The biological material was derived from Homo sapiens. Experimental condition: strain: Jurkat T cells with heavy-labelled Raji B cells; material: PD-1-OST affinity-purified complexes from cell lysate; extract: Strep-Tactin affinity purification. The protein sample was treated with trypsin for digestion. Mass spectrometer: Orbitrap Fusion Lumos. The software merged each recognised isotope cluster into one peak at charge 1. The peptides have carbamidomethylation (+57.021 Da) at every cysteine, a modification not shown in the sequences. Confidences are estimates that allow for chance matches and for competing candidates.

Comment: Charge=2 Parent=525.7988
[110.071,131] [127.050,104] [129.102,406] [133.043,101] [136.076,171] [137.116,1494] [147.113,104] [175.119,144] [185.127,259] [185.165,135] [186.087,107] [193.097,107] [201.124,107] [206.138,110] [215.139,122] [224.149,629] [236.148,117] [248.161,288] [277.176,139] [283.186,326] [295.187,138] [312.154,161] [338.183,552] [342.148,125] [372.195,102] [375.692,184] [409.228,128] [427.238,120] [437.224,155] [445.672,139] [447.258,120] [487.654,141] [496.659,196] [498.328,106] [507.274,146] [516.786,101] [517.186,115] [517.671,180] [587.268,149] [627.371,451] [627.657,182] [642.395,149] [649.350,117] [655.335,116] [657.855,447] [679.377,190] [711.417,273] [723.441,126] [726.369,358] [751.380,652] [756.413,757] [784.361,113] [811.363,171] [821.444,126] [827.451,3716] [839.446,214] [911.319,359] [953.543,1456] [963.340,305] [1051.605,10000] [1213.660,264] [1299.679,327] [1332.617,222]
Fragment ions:
y1 +R[+10.0083] 185.127
y4 +LLS 498.328
y5 +E 627.371
y6 +E 756.413
y7 +A 827.451
b2 +SK[+8.0142] 224.149
b3 +A 295.187
b2-H2O 206.138
b3-H2O 277.176
Ranked matches:
1) SK[+8.0142]AEELLSR[+10.0083] | 99%
Calculated monoisotopic mass: 1049.5836 Da
Explained intensity: 22%
Cleavages seen: 5 of 8
Protein match: Phosphatidylinositol 3,4,5-trisphosphate 5-phosphatase 1 (INPP5D, Q92835)
Residues: 13-21
Protein's organism: Homo sapiens
Precursor neutral mass: 1049.583 Da
Order taken from the database: S1-K2, L6-S8